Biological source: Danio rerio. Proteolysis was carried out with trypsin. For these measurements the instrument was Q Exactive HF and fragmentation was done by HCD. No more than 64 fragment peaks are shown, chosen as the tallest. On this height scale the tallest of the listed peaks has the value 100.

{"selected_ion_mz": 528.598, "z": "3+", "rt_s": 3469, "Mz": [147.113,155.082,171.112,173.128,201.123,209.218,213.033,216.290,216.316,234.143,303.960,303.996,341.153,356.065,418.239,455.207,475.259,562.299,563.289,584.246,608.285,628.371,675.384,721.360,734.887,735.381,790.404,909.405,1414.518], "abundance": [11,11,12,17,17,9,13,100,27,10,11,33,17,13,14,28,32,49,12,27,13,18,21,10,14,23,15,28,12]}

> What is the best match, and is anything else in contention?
{"PAYHDPLDLSGGVSR": "near certain, 99%"}

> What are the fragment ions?
341.15 [b6^2+]; 418.24 [y4]; 455.21 [b8^2+]; 475.26 [y5]; 562.30 [y6]; 584.25 [b5]; 675.38 [y7]; 790.40 [y8]; 909.41 [b8]

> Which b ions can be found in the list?
b5, b6 and b8.

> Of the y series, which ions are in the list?
y4, y5, y6, y7 and y8.